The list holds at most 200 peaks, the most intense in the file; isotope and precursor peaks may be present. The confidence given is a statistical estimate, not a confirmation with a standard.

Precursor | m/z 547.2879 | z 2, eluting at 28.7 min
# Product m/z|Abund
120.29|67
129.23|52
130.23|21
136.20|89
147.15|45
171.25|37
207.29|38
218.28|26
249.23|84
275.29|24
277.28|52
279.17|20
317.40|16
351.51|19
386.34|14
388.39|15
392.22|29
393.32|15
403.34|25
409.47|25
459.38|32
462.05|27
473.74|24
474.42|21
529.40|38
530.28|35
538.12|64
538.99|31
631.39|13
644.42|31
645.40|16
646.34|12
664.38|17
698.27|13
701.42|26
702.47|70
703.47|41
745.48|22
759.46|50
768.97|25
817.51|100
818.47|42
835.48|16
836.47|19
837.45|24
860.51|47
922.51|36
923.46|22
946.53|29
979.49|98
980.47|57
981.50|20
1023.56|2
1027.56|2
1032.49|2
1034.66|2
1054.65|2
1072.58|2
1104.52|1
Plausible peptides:
1) FEDWIQKK, 98%
Mods: none; Formula: C52H76N12O14; Error: +0.8 ppm; Bonds covered: 6 of 7; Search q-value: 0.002; Protein: (thale cress) hypothetical protein (AXX17_At1g03340, A0A178WEF3); Protein positions: 152-159; Protein's organism: Arabidopsis thaliana
Matched peaks: 817.51 is y(6)+, 249.23 is a(2)+, 702.47 is y(5)+, 538.12 is parent-H2O++, 129.23 is y(1)-H2O+, 277.28 is b(2)+, 147.15 is y(1)+, 818.47 is y(6)+ 13C, 703.47 is y(5)+ 13C, 946.53 is y(7)+, 392.22 is b(3)+, 403.34 is y(3)+, 409.47 is y(6)++, 473.74 is y(7)++, 275.29 is y(2)+, 386.34 is y(3)-NH3+

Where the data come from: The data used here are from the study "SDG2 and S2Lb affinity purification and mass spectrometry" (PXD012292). Taxon: Arabidopsis thaliana. Recorded for this sample: material: seedlings; time: 10 days old. Proteolysis was carried out with trypsin. The mass spectrometer was Orbitrap Fusion. Expect fragment mass errors of up to 0.5 m/z.